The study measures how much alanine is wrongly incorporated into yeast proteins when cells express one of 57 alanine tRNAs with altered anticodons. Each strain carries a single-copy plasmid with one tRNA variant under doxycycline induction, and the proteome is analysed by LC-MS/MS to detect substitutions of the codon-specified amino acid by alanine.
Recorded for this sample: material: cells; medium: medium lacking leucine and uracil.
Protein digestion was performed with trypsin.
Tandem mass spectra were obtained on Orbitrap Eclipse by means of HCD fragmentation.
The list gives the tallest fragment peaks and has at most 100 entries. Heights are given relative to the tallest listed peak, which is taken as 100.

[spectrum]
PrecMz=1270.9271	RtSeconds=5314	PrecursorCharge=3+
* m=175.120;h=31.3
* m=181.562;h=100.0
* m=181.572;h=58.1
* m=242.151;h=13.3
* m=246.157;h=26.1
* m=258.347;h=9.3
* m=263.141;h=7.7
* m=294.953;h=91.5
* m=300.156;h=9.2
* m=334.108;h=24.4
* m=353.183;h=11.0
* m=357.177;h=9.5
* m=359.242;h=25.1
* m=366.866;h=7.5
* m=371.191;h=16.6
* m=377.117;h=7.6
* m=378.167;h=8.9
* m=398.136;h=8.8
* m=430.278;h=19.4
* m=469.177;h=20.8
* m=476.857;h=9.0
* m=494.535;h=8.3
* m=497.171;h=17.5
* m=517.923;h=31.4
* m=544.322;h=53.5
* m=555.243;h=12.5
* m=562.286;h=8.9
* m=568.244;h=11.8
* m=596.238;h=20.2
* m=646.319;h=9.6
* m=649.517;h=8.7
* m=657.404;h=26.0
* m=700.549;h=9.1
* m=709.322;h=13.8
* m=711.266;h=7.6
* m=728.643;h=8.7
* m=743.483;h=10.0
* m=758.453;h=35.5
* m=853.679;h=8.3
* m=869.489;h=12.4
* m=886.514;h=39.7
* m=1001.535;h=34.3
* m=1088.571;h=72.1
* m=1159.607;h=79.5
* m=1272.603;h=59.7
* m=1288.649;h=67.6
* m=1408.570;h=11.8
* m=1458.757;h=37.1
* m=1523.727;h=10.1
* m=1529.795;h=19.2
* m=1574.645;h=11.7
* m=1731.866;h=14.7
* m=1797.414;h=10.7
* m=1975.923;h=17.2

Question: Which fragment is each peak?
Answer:
175.120: y(1) +R
246.157: y(2) +A
359.242: y(3) +L
430.278: y(4) +A
544.322: y(5) +N
657.404: y(6) +I
758.453: y(7) +T
886.514: y(8) +Q
1001.535: y(9) +D
1088.571: y(10) +S
1159.607: y(11) +A
1288.649: y(12) +E
1458.757: y(13) +K[Acetyl]
1529.795: y(14) +A
1731.866: y(16) +SD
1975.923: y(18) +DE
334.108: b(3) +AM[Oxidation]D
497.171: b(4) +Y
596.238: b(5) +V
709.322: b(6) +L
869.489: y(8)-NH3
469.177: a(4)
568.244: a(5)
242.151: int AK[Acetyl]
263.141: int YV
300.156: int K[Acetyl]E
353.183: int AK[Acetyl]E-H2O
357.177: int DAK[Acetyl]
371.191: int AK[Acetyl]E
378.167: int DYV

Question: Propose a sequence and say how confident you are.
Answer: AM[Oxidation]DYVLDDNADEGLALLDESDAK[Acetyl]EASDQTINALAR [firm, 99%]

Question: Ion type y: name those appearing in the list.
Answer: y1, y2, y3, y4, y5, y6, y7, y8, y9, y10, y11, y12, y13, y14, y16 and y18.

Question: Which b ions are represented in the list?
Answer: b3, b4, b5 and b6.